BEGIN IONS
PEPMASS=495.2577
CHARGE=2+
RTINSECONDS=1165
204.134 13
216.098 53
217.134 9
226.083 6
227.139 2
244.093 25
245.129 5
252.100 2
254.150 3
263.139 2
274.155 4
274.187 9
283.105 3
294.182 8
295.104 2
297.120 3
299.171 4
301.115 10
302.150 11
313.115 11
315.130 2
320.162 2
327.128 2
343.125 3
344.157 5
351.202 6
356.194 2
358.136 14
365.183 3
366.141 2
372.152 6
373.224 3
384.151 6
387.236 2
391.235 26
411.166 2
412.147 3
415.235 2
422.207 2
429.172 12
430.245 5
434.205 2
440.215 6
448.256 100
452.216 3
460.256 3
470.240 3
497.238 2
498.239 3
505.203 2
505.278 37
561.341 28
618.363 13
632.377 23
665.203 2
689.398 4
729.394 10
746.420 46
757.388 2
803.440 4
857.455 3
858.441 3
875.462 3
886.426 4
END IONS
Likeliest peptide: [+57.0215]-GENAIGPFK
Match confidence: more likely than not, 80%
Lower-ranked matches: none of these, less likely, 20%
Measured neutral mass: 988.501 Da
Fragment ions: 294.18: y2 +FK | 391.24: y3 +P | 448.26: y4 +G | 561.34: y5 +I | 632.38: y6 +A | 746.42: y7 +N | 875.46: y8 +E | 244.09: b2 +[+57.0215]-GE | 358.14: b3 +N | 429.17: b4 +A | 373.22: y3-H2O | 430.25: y4-H2O | 729.39: y7-NH3 | 857.46: y8-H2O | 858.44: y8-NH3 | 226.08: b2-H2O | 411.17: b4-H2O | 412.15: b4-NH3 | 216.10: a2 | 217.13: internal PF-CO | 245.13: internal PF | 297.12: internal ENA-H2O | 299.17: internal NAI | 302.15: internal GPF | 315.13: internal ENA | 356.19: internal NAIG | 415.24: internal IGPF

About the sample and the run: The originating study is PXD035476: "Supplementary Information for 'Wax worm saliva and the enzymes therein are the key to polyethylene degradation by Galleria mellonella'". The sample was prepared from Galleria mellonella. The sample: material: saliva; time: larva; medium: beeswax. The digestion used trypsin. Measurements were performed with Q Exactive HF as the instrument.